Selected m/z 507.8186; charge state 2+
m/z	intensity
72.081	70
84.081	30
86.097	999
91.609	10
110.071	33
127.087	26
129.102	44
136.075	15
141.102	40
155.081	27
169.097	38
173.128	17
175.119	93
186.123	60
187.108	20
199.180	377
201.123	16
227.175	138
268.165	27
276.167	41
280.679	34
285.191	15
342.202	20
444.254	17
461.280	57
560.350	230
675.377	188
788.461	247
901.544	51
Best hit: ILLDVK[Carbamidomethyl]TR
Est. probability: 90%
Modifications: carbamidomethylation on K6
Theoretical neutral mass: 1013.6233 Da
Error: -0.7 ppm
Share of listed intensity explained: 86%
Cleavages seen: 7 of 7
Precursor neutral mass: 1013.623 Da
Order taken from the database: none
Peak labels:
imm(V)	72.081
imm(L/I)	86.097
y1	175.119
a2	199.180
b2	227.175
y2	276.167
y4(2+)	280.679
int. VK[Carbamidomethyl]	285.191
int. LLD	342.202
y3-17	444.254
y3	461.280
y4	560.350
y5	675.377
y6	788.461
y7	901.544

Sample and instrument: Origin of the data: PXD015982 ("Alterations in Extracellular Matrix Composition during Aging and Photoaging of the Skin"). The specimen is from Homo sapiens. Sample details: material: skin, inner arm (sun-protected). Protease for the digest: trypsin. Run on LTQ Orbitrap Velos.